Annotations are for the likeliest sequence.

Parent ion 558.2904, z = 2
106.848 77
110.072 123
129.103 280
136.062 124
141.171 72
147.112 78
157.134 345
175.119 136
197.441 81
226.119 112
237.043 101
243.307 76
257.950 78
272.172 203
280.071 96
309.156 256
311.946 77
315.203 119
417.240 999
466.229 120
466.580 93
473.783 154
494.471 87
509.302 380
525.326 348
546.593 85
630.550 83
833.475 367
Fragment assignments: y1 = 175.119, y2 = 272.172, y8^2 = 466.229, b5 = 509.302, y8-98 = 833.475, y8-98^2 = 417.240, y9-98^2 = 473.783, a2 = 157.134
Sequences that fit:
1. ALARPAPS(ph)PR	secure
Mods: phosphorylation on S8
Elemental formula: C45H79N16O15P
Error: +1.3 ppm
Matched intensity: 52%
Cleavages seen: 4 of 9
Observed mass: 1114.566 Da
Order not fixed by the main ion series: A1-L2, A3-P5, A6-S8

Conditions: Sample: Homo sapiens. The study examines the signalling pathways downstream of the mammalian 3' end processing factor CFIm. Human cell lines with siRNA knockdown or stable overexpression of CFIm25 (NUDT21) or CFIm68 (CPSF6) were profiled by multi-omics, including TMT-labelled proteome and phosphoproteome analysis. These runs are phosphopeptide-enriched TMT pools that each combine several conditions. Sample conditions: material: cultured cells (cell line). Data acquired on Q Exactive HF.